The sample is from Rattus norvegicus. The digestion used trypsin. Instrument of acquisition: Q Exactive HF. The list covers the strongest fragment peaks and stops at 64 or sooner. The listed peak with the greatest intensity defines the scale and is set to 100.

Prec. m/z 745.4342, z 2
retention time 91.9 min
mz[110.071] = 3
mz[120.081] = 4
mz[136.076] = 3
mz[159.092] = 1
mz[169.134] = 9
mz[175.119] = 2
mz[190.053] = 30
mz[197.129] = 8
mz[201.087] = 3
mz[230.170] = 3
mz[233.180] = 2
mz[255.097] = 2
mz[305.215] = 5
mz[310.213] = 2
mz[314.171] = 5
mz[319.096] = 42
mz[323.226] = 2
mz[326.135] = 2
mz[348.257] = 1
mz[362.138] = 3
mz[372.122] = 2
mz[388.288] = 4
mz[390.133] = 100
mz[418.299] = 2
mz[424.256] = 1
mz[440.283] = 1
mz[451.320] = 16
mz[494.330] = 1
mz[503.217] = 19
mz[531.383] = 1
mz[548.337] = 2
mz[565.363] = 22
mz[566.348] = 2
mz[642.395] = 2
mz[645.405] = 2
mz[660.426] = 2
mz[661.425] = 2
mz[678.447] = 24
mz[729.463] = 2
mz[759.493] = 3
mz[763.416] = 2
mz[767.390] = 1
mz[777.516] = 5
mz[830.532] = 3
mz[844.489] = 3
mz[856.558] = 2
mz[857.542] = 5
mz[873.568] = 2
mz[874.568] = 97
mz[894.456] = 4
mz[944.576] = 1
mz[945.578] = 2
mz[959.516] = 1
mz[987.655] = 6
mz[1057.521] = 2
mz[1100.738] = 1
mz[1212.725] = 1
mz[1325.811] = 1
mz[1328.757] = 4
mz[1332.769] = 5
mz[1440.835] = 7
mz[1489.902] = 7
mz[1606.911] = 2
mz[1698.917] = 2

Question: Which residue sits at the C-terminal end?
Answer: Residue: lysine (K).

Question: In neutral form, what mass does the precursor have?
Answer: It is 1488.854 Da, since (m/z − 1.00728) × 2 gives that value.

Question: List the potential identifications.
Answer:
* [+42.0106]-M[+15.9949]EALIPVINK[+304.2071], probability 99%

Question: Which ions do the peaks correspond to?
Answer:
169.13  PV-CO internal
190.05  b1
197.13  PV internal
201.09  EA internal
255.10  b2-CH4SO
305.22  cleaved tag
310.21  IPV internal
314.17  EAL internal
319.10  b2
326.14  b3-CH4SO
362.14  a3
372.12  b3-H2O
390.13  b3
424.26  PVIN internal
451.32  y1
494.33  y6^2
503.22  b4
548.34  y2-NH3
565.36  y2
642.40  y9-NH3^2
661.43  y3-NH3
678.45  y3
777.52  y4
857.54  y5-NH3
874.57  y5
987.66  y6
1100.74  y7

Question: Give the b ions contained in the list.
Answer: b1, b2, b3 and b4.

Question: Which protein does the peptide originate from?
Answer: Dynamin-1-like protein (Dnm1l, O35303), residues 1 to 10.

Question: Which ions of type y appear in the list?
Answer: y1, y2, y3, y4, y5, y6 and y7.

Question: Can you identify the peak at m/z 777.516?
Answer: m/z 777.516 represents y4, namely the last 4 residues (VINK), charge 1+.